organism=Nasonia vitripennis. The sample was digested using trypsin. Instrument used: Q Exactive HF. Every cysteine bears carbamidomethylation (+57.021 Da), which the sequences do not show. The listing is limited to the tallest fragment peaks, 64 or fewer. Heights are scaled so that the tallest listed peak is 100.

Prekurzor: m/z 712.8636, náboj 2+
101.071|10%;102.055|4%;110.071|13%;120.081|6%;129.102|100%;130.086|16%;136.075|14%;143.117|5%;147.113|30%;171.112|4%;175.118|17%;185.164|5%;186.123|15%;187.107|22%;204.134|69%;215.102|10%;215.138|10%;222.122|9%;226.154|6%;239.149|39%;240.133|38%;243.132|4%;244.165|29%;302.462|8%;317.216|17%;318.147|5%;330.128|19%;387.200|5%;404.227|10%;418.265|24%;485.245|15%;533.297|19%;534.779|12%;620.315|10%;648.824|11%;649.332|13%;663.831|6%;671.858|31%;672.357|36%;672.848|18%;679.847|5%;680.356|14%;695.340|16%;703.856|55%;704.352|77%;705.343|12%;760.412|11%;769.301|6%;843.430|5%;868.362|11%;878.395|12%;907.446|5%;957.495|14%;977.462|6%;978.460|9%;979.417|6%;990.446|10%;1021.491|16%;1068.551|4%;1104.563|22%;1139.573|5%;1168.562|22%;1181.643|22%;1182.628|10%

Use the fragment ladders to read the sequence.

Precursor: m/z 712.8636; charge: 2+; neutral mass: 1423.713 Da.

Reading from the C-terminal end, the y series starts at water plus a proton (19.018):
y1 147.113: +128.095 = K
y2 204.134: +57.021 = G
y3 317.216: +113.082 = L/I
y4 418.265: +101.049 = T
y5 533.297: +115.032 = D
y7 760.412: +227.115 = a gap consistent with L/I + N, or Q + V
y8 907.446: +147.034 = M(+15.99)
y9 1021.491: +114.045 = N
y10 1168.562: +147.071 = F
How far from the last y ion to MH+? 256.16 = a gap consistent with K + Q

Result: <256.16>FNM[Oxidation]<227.115>DTLGK, incomplete where a mass is shown. I and L are not distinguished.

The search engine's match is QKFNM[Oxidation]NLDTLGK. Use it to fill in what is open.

Gap 256.16 -> QK (256.154)
Gap 227.115 -> NL (227.127)
The peptide's calculated mass is 1423.713 Da.

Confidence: confident, 99%
Ion assignments:
* 101.071 = a1+
* 120.081 = Imm-F
* 129.102 = y1-H2O+
* 130.086 = y1-NH3+
* 143.117 = internal LG-CO
* 147.113 = y1+
* 171.112 = internal LG
* 186.123 = y2-H2O+
* 187.107 = y2-NH3+
* 204.134 = y2+
* 215.138 = internal TL
* 239.149 = b2-H2O+
* 240.133 = b2-NH3+
* 317.216 = y3+
* 387.200 = b3-NH3+
* 404.227 = b3+
* 418.265 = y4+
* 533.297 = y5+
* 648.824 = y11++
* 703.856 = precursor-H2O++
* 704.352 = precursor-NH3++
* 760.412 = y7+
* 907.446 = y8+
* 957.495 = y9-CH4SO+
* 990.446 = b8-NH3+
* 1021.491 = y9+
* 1104.563 = y10-CH4SO+
* 1168.562 = y10+